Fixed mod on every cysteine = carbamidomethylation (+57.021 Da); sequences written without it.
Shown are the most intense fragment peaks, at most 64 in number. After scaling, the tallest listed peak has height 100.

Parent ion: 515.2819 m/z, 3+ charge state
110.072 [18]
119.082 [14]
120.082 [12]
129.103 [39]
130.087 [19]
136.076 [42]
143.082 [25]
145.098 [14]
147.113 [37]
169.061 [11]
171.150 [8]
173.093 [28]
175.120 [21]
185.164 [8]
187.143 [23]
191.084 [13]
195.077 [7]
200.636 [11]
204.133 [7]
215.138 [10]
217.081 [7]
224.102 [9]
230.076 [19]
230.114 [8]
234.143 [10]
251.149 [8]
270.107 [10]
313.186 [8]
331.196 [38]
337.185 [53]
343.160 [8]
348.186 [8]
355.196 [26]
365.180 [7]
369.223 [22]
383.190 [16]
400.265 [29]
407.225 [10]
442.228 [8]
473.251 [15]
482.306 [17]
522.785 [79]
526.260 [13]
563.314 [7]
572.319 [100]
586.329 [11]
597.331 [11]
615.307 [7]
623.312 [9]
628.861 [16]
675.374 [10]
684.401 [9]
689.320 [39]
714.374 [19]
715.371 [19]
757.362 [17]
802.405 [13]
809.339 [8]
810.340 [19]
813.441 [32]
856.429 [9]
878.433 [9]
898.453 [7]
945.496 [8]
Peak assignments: 129.103 y1-H2O, 130.087 y1-NH3, 147.113 y1, 169.061 b2-H2O, 234.143 y2, 270.107 b3-H2O, 313.186 y3-H2O, 331.196 y3, 383.190 b4-H2O, 442.228 y4-H2O, 473.251 y8^2+, 522.785 y9^2+, 563.314 y10-H2O^2+, 572.319 y10^2+, 628.861 y11^2+, 945.496 y8
First choice: EGTIVVTRVEEPSK
Probability: 99%
PTMs: none
Formula: C66H114N18O24
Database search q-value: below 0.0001
Measured neutral mass: 1542.824 Da

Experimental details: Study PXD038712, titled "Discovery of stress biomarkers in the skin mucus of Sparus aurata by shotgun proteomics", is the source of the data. The sample under study is from Sparus aurata. Recorded for this sample: material: skin mucus; treatment: hypoxia. Digestion enzyme: trypsin. The spectra were recorded on Q Exactive.